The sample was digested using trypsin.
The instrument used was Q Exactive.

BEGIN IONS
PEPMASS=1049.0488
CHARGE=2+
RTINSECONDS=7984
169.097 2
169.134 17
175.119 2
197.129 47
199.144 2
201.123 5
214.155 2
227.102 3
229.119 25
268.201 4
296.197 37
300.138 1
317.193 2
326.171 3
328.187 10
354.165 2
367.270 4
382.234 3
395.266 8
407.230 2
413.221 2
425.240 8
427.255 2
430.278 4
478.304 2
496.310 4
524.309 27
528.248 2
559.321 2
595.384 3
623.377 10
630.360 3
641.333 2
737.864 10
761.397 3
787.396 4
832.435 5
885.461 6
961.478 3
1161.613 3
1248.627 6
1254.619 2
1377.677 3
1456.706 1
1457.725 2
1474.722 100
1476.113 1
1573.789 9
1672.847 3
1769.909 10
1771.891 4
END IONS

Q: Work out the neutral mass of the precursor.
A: M = (m/z − 1.00728) × 2 = 2096.083 Da.

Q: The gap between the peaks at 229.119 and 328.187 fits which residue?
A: They sit 99.068 apart, and that matches valine (V) (residue mass 99.068).

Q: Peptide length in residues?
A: 20 residues.

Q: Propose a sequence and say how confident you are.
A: VEVPVVPESLSEAMAELAAR (99%)

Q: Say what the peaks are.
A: 169.134 (internal VP-CO), 175.119 (y1), 197.129 (internal VP), 199.144 (internal VV), 201.123 (a2), 227.102 (internal PE), 229.119 (b2), 296.197 (internal VPV), 317.193 (y3), 326.171 (internal EVP), 328.187 (b3), 395.266 (internal VPVV), 407.230 (b4-H2O), 425.240 (b4), 430.278 (y4), 496.310 (a5), 524.309 (b5), 559.321 (y5), 595.384 (a6), 623.377 (b6), 630.360 (y6), 737.864 (y14++), 761.397 (y7), 787.396 (y15++), 832.435 (y8), 885.461 (y17++), 961.478 (y9), 1248.627 (y12), 1377.677 (y13), 1456.706 (y14-H2O), 1474.722 (y14), 1573.789 (y15), 1672.847 (y16), 1769.909 (y17)

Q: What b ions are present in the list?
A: b2, b3, b4, b5 and b6.

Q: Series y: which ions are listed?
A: y1, y3, y4, y5, y6, y7, y8, y9, y12, y13, y14, y15, y16 and y17.

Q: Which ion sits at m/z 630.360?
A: The signal at m/z 630.360 corresponds to y6, namely the last 6 residues (AELAAR), charge 1+.